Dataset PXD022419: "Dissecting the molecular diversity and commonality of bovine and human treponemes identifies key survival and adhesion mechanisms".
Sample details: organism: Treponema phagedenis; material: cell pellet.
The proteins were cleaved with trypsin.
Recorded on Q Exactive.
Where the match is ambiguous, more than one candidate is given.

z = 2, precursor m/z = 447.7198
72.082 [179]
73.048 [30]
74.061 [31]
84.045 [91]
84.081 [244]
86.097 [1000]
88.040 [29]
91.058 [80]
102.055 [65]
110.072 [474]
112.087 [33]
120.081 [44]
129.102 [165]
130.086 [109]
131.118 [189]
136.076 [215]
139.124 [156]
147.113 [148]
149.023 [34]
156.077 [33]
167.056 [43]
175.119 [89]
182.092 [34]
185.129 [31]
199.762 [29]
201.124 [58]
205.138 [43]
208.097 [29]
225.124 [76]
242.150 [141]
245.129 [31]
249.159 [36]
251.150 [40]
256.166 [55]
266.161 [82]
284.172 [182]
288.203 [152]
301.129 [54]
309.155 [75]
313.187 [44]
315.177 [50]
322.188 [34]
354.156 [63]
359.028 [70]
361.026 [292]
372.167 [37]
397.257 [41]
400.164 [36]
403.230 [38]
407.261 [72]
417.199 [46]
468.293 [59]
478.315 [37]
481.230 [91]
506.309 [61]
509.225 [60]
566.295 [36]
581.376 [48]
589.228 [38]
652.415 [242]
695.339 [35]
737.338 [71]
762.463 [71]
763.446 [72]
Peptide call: QAEYDLR
How sure: 0.98
Could also be: none in contention
Formula: C38H59N11O14 | Theoretical neutral mass: 893.4243 Da | Precursor error: +0.8 ppm | Matched intensity: 29% | Backbone bonds with an ion: 5 of 6 | Protein: AAA-ATPase-like domain-containing protein (TPHV1_40173, A0A0B7H0A8) | Protein positions: 340-346 | Order not fixed by the main ion series: Q1-A2
Assigned peaks: 175.119 = y1 +R; 288.203 = y2 +L; 403.230 = y3 +D; 566.295 = y4 +Y; 695.339 = y5 +E; 182.092 = b2-H2O; 589.228 = b5-H2O; 84.045 = imm. E-H2O; 86.097 = imm. L/I; 88.040 = imm. D; 102.055 = imm. E; 112.087 = imm. R-NH3; 136.076 = imm. Y
Likely co-fragmented peptide: LQALALHK [z=2] - 147.113 = y1; 242.150 = b2; 284.172 = y2; 313.187 = b3; 397.257 = y3; 468.293 = y4; 581.376 = y5; 652.415 = y6